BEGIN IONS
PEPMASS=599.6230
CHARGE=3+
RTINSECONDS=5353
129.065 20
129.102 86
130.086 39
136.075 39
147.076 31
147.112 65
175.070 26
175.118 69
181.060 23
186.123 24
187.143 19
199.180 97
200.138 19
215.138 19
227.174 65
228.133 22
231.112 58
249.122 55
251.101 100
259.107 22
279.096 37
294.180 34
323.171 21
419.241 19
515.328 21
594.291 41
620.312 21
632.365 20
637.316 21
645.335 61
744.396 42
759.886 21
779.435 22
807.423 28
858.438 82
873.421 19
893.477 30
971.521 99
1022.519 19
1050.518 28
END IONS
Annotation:
* 147.112 = y1
* 1050.518 = y9
* 594.291 = y10++
* 759.886 = y13++
* 279.096 = b2
* 129.102 = y1-H2O
* 130.086 = y1-NH3
* 251.101 = a2
* 228.133 = internal GAV
* 136.075 = imm Y
Sequences that fit:
1) DYAFIHFEERDGAVK (0.90)
Elemental formula: C82H117N21O25; Monoisotopic mass: 1795.8529 Da; Share of listed intensity explained: 30%; Bond coverage: 4 of 14; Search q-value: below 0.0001; Organism: Sparus aurata; Observed mass: 1795.847 Da; Order taken from the database: D1-Y2, A3-I5, F7-V14

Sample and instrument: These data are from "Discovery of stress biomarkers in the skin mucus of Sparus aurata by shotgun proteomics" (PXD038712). Sample: Sparus aurata. The sample: material: skin mucus; treatment: hypoxia. Protease: trypsin. Analysis was carried out on Q Exactive.